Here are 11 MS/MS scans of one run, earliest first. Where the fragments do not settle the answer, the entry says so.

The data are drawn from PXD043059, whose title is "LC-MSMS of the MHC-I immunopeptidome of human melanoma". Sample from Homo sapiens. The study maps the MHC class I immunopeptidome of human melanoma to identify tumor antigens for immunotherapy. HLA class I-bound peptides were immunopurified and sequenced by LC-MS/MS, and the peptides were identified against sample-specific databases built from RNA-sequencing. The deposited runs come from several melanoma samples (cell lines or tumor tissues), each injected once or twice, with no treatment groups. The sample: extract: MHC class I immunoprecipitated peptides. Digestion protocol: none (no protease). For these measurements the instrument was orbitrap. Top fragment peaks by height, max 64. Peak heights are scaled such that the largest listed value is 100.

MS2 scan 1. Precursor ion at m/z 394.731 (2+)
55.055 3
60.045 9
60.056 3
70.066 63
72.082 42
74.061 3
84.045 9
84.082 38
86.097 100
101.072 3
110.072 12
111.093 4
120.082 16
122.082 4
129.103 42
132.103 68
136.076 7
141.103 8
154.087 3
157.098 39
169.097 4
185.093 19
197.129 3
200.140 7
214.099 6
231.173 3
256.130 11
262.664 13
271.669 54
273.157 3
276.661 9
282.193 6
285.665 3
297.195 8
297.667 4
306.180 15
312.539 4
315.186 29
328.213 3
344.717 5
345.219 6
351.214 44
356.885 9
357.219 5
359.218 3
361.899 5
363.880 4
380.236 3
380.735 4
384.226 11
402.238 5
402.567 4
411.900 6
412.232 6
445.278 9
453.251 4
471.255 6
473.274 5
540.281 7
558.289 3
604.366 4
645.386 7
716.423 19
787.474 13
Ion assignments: y1 132.103 | y2 231.173 | y6 604.366 | y7++ 351.214 | b2 185.093 | b3 256.130 | b4 384.226 | b5 471.255 | b6 558.289 | b5-H2O 453.251 | b6-H2O 540.281 | a1 60.045 | a2 157.098 | int(PA-CO) 141.103 | int(PA) 169.097 | int(AK) 200.140 | int(PAK) 297.195 | int(KSSV) 402.238 | immonium P 70.066 | immonium V 72.082 | immonium K-NH3 84.082 | immonium L/I 86.097
Best hit: SPAKSSVL, 95%

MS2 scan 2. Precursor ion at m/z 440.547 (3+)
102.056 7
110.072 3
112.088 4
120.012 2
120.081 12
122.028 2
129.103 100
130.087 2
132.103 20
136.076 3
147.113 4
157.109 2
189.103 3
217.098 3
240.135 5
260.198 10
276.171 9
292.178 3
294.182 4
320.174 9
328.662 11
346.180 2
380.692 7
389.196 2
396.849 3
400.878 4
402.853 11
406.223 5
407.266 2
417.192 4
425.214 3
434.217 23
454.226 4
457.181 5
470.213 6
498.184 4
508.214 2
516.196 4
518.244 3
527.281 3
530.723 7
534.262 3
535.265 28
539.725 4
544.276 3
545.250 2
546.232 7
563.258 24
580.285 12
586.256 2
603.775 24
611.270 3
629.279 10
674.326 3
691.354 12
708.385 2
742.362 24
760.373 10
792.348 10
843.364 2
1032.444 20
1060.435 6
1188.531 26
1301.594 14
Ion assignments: nothing assigned
Best hit: no peptide assigned

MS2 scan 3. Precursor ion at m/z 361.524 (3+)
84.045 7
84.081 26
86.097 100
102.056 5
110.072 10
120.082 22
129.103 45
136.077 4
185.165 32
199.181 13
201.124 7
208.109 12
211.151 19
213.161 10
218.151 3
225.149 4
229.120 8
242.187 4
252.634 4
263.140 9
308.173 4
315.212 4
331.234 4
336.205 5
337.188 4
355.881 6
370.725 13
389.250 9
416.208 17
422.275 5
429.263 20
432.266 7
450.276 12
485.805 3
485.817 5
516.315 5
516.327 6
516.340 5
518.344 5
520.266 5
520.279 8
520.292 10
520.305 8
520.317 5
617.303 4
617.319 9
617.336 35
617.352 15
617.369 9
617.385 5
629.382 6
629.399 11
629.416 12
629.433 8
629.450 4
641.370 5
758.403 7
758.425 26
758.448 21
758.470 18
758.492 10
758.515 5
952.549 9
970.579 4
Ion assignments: nothing assigned
Best hit: no peptide assigned

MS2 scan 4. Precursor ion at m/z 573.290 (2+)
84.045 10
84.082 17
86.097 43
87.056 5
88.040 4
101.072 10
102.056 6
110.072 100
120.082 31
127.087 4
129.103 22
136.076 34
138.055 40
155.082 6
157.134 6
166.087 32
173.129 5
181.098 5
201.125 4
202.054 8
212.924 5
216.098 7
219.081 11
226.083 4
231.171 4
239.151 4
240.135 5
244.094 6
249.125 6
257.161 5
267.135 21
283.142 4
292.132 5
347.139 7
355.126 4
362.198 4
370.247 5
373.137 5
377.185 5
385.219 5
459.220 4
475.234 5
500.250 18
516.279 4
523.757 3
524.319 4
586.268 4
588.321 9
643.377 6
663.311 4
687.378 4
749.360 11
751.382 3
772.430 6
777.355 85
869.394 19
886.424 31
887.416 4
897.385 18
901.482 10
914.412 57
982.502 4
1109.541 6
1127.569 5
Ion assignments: y1 166.087 | y2 267.135 | b2 219.081 | b3 347.139 | b4 475.234 | b5 588.321 | b6 751.382 | y2-H2O 249.125 | y3-H2O 377.185 | b2-CH4SO 155.082 | b3-CH4SO 283.142 | b5-CH4SO 524.319 | int(QKI) 370.247 | immonium Q-NH3 84.045 | immonium K-NH3 84.082 | immonium L/I 86.097 | immonium Q 101.072 | immonium F 120.082 | immonium Y 136.076
Best hit: AM(ox)QKIYQTF, 98%

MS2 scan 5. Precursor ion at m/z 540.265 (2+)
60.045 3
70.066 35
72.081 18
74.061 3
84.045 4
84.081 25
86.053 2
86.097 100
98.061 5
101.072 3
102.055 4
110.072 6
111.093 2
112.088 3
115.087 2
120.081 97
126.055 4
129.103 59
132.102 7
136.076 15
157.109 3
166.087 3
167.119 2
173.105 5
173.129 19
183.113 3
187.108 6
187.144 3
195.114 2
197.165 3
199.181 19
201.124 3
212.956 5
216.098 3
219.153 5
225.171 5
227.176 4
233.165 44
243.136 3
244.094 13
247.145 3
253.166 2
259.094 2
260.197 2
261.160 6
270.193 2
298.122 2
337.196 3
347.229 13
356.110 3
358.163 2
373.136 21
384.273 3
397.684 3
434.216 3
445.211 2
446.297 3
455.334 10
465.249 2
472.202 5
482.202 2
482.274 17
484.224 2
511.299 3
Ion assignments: nothing assigned
Best hit: not identified

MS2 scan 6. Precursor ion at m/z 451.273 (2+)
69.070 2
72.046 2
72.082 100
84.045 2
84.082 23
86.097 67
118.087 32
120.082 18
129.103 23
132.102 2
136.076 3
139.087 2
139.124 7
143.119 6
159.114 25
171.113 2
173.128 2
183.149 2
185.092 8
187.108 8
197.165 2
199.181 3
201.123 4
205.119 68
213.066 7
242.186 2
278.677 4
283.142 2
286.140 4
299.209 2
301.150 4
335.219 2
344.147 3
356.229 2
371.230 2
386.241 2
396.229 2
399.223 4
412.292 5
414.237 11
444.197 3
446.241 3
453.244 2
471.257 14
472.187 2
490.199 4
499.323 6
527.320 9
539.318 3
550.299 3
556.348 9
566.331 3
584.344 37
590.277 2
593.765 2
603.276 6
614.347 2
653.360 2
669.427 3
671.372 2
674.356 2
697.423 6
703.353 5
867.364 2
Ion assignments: y1 118.087 | y2 205.119 | b2 171.113 | b3 299.209 | b4 356.229 | b5 471.257 | b6 584.344 | b7 697.423 | y2-H2O 187.108 | b5-H2O 453.244 | b6-H2O 566.331 | a2 143.119 | a6 556.348 | a7 669.427 | int(IS-CO) 173.128 | int(IS) 201.123 | int(LK) 242.186 | int(GDI) 286.140 | int(KGD) 301.150 | int(GDII) 399.223 | int(LKGD) 414.237 | immonium V 72.082 | immonium K-NH3 84.082 | immonium L/I 86.097
Best hit: GLKGDIISV, 95%

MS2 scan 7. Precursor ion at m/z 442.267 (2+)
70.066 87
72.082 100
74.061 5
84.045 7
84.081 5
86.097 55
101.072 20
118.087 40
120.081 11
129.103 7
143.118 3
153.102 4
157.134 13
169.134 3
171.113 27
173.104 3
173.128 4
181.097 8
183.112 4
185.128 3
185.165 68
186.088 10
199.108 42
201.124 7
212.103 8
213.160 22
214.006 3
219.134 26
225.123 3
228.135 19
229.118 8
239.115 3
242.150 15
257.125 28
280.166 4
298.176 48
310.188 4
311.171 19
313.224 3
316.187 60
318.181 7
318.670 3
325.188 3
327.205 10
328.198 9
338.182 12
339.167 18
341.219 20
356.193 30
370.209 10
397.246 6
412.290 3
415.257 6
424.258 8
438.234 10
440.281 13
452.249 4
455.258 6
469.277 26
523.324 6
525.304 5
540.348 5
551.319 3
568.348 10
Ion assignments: y1 118.087 | y2 219.134 | y3 316.187 | y4 415.257 | b2 213.160 | b3 341.219 | b5 469.277 | b6 568.348 | y2-H2O 201.124 | y3-H2O 298.176 | y4-H2O 397.246 | y6-H2O 525.304 | b5-NH3 452.249 | b6-NH3 551.319 | a2 185.165 | a3 313.224 | a6 540.348 | int(AV-CO) 143.118 | int(AV) 171.113 | int(PT-H2O) 181.097 | int(QG) 186.088 | int(PT) 199.108 | int(GAV) 228.135 | int(LQ) 242.150 | int(QGA) 257.125 | int(GAVP) 325.188 | int(QGAV) 356.193 | int(LQGA) 370.209 | immonium P 70.066 | immonium V 72.082 | immonium T 74.061 | immonium Q-NH3 84.045 | immonium L/I 86.097 | immonium Q 101.072
Best hit: VLQGAVPTV, 95%

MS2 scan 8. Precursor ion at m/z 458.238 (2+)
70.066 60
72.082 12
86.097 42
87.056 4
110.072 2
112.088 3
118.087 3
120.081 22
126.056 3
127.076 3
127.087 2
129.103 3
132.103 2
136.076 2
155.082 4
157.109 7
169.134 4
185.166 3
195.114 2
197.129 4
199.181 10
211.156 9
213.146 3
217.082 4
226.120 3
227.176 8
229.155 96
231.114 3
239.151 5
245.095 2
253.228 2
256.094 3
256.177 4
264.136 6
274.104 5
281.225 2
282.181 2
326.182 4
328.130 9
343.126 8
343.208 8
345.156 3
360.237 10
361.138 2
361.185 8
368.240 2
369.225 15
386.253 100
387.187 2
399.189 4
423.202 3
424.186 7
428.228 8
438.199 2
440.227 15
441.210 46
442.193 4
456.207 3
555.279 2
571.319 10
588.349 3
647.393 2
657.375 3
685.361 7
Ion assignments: nothing assigned
Best hit: unidentified

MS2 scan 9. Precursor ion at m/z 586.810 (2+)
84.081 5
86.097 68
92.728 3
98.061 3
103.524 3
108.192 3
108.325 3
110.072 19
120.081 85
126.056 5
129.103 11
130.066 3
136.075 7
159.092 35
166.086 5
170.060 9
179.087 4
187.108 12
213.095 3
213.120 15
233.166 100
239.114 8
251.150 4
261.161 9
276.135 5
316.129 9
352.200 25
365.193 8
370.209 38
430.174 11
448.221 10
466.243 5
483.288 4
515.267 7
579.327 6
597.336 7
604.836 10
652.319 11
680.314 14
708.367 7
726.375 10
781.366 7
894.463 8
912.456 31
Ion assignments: y3 370.209 | y4 483.288 | y5 597.336 | y6 726.375 | y7 912.456 | b2 261.161 | y3-H2O 352.200 | y5-H2O 579.327 | y6-H2O 708.367 | y7-NH3++ 448.221 | a2 233.166 | int(HT) 239.114 | int(IH) 251.150 | int(WE) 316.129 | int(NIH) 365.193 | int(WEN) 430.174 | int(NIHT) 466.243 | immonium L/I 86.097 | immonium H 110.072 | immonium F 120.081 | immonium W 159.092
Best hit: FIWENIHTL, 95%

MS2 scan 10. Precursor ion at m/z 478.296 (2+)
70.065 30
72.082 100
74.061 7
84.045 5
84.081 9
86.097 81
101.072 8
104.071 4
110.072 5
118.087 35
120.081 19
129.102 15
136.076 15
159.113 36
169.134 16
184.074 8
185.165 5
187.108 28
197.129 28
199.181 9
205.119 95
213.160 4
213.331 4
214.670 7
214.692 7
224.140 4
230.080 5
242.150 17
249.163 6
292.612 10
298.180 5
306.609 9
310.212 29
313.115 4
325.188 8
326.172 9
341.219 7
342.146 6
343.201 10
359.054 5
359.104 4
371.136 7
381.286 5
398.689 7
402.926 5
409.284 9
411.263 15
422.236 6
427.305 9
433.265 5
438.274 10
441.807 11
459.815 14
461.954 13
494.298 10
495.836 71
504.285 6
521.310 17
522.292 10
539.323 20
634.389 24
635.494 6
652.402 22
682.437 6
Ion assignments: y1 118.087 | y2 205.119 | b2 242.150 | b3 343.201 | b5 539.323 | b6 652.402 | y2-H2O 187.108 | b2-H2O 224.140 | b3-H2O 325.188 | b3-NH3 326.172 | b4-H2O 422.236 | b5-H2O 521.310 | b5-NH3 522.292 | b6-H2O 634.389 | a1 101.072 | int(PV-CO) 169.134 | int(VL-CO) 185.165 | int(PV) 197.129 | int(VL) 213.160 | int(TPV) 298.180 | int(PVL) 310.212 | int(PVLV) 409.284 | int(LTPV) 411.263 | immonium P 70.065 | immonium V 72.082 | immonium T 74.061 | immonium Q-NH3 84.045 | immonium L/I 86.097
Best hit: QLTPVLVSV, 98%

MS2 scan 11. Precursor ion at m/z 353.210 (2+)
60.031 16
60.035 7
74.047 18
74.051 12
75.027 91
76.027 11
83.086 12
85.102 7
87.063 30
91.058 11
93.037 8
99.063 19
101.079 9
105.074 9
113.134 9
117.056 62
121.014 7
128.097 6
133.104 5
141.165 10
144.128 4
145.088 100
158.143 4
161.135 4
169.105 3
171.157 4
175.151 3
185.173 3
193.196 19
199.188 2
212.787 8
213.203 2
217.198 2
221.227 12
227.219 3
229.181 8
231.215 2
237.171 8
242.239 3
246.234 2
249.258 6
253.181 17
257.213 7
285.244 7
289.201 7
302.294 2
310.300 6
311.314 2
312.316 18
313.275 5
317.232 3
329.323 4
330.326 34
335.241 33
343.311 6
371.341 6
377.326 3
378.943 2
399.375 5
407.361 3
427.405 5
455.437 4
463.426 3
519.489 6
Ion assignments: nothing assigned
Best hit: not identified